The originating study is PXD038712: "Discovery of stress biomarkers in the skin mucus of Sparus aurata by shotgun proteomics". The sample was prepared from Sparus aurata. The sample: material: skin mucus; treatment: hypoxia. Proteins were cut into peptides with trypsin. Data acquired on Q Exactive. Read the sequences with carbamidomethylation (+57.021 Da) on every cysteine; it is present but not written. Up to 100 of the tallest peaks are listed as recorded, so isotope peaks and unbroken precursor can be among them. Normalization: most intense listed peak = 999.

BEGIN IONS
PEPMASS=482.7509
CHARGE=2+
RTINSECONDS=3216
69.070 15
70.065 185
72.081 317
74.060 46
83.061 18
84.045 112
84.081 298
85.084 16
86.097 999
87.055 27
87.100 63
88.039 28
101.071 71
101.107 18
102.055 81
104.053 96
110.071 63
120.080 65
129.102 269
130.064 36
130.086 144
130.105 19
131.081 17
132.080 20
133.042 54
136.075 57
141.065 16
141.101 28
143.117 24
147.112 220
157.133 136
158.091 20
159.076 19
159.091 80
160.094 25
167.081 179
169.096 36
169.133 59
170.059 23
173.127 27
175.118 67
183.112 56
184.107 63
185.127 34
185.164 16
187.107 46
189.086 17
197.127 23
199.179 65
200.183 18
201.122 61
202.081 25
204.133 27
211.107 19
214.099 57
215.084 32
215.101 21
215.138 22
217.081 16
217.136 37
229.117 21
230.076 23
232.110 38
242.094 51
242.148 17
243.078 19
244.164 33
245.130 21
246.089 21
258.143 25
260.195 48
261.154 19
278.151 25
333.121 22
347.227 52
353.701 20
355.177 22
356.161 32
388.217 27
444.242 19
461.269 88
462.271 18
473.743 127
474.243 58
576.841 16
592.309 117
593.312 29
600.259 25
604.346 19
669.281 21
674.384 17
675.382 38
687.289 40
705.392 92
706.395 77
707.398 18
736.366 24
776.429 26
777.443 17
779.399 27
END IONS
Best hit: QMLMNSLK
How sure: 0.99
Mods: none
Chemical formula: C40H73N11O12S2
Precursor error: -0.9 ppm
Intensity explained: 54%
Backbone bonds with an ion: 6 of 7
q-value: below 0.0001
Taxon: Sparus aurata
Measured neutral mass: 963.487 Da
Residues whose order the peaks leave open: Q1-M2
Fragment ions:
| m/z | ion |
|---|---|
| 84.05 | Q-NH3 immonium |
| 84.08 | K-NH3 immonium |
| 85.08 | K-NH3 immonium isotope |
| 86.10 | L/I immonium |
| 87.06 | N immonium |
| 87.10 | L/I immonium isotope |
| 101.07 | a1+ |
| 101.11 | K immonium |
| 104.05 | M immonium |
| 129.10 | y1-H2O+ |
| 130.09 | y1-NH3+ |
| 130.11 | y1-H2O+ isotope |
| 147.11 | y1+ |
| 232.11 | a2+ |
| 242.09 | b2-H2O+ |
| 243.08 | b2-NH3+ |
| 260.20 | y2+ |
| 333.12 | MNS internal |
| 347.23 | y3+ |
| 355.18 | b3-H2O+ |
| 356.16 | b3-NH3+ |
| 444.24 | y4-NH3+ |
| 461.27 | y4+ |
| 462.27 | y4+ isotope |
| 473.74 | parent-H2O++ |
| 474.24 | parent-H2O++ isotope |
| 592.31 | y5+ |
| 593.31 | y5+ isotope |
| 600.26 | b5-H2O+ |
| 687.29 | b6-H2O+ |
| 705.39 | y6+ |
| 706.40 | y6+ isotope |
| 707.40 | y6+ 2nd isotope |